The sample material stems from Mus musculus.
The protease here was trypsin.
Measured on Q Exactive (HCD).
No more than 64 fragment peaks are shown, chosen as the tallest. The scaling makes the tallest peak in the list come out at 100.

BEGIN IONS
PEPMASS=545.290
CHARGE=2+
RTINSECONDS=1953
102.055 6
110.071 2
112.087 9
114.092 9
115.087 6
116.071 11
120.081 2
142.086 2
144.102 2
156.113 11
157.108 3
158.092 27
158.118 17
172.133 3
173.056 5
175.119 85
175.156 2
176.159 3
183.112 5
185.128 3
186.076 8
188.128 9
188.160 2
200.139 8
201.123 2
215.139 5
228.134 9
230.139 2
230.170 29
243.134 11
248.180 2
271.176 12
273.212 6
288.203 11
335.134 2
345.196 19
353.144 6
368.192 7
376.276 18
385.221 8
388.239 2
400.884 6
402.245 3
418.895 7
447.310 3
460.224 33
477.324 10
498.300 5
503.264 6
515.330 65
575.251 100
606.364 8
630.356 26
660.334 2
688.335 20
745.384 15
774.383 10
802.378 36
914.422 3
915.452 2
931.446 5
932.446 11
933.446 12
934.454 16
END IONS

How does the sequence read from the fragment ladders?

Precursor (2+) at m/z 545.290: neutral mass 1088.565 Da.

From the C-terminus, the y series, with water plus one proton (19.018) as its origin:
y1 175.119: +156.101 = R
y2 288.203: +113.084 = L/I
y3 402.245: +114.042 = N
y4 515.330: +113.085 = L/I
y5 630.356: +115.026 = D
y6 745.384: +115.028 = D
Step from the last y ion to MH+: 344.19 = D with the terminal +229.16

Reading from the N-terminal end, the b series starts at a proton (1.007):
b1 345.196: +344.189 = D with the terminal +229.16
b2 460.224: +115.028 = D
b3 575.251: +115.027 = D
b4 688.335: +113.084 = L/I
b5 802.378: +114.043 = N
Beyond the last b ion, up to the whole peptide (MH+, less water): 269.18 = a mass that would fit L/I + R

It matches (+229.16)-DDDLNLR, which is 1088.566 Da by calculation. The mass differences alone cannot distinguish L from I.

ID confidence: 0.99
Fragment ions: y(1) 175.119, y(2) 288.203, y(3) 402.245, y(4) 515.330, y(5) 630.356, y(6) 745.384, b(1) 345.196, b(2) 460.224, b(3) 575.251, b(4) 688.335, b(5) 802.378, y(1)-18 157.108, y(1)-17 158.092, y(2)-17 271.176, y(3)-17 385.221, y(4)-17 498.300, a(5) 774.383, internal LN-28 200.139, internal LN 228.134, imm R-17 112.087, whole tag 230.170